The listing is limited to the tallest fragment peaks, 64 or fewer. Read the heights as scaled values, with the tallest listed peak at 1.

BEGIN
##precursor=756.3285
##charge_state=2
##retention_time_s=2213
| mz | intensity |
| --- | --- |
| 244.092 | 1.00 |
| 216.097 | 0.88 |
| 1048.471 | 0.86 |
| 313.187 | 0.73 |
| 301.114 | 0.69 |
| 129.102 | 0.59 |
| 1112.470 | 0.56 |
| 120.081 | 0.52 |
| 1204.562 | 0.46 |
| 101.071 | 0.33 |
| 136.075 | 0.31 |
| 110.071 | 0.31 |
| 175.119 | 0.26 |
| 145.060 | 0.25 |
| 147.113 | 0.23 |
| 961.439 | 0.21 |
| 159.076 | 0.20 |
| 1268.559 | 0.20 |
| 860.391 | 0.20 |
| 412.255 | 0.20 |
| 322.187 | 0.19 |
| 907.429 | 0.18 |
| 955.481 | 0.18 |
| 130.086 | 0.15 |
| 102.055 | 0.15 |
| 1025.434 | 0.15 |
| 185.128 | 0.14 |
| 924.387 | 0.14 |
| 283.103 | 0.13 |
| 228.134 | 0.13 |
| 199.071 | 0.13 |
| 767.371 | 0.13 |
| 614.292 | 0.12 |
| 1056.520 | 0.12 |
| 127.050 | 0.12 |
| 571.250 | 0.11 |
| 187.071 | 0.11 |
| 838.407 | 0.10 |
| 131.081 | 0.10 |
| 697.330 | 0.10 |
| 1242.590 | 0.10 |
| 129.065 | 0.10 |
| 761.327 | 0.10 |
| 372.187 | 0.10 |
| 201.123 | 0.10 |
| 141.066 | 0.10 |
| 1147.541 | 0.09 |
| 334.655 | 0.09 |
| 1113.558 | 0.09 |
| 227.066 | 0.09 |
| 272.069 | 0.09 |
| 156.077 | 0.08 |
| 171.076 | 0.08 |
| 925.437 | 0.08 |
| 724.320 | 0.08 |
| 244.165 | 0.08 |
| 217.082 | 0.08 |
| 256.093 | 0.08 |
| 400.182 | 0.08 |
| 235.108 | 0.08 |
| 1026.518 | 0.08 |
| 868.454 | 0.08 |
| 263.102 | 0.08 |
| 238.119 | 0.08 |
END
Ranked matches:
1. (+57.02)-DAGVSTYM(+15.99)YEFR (0.55)
2. D(+57.02)AGVSTYM(+15.99)YEFR (0.10)
Precursor neutral mass: 1510.642 Da
Peak identities (top candidate): 101.07 int AG-CO; 102.06 immonium E; 120.08 immonium F; 129.07 int AG; 136.08 immonium Y; 145.06 a1; 175.12 y1; 216.10 a2; 228.13 int AGV; 244.09 b2; 283.10 b3-H2O; 301.11 b3; 322.19 y2; 372.19 a4; 400.18 b4; 614.29 y4; 697.33 y5-CH4SO; 761.33 y5; 860.39 y6-CH4SO; 924.39 y6; 961.44 y7-CH4SO; 1025.43 y7; 1048.47 y8-CH4SO; 1112.47 y8; 1147.54 y9-CH4SO; 1204.56 y10-CH4SO; 1268.56 y10

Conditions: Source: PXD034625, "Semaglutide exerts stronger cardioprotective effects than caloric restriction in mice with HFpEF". Sample: Mus musculus. Experimental condition: material: blood plasma. The digest was prepared with trypsin. Dissociation method: HCD.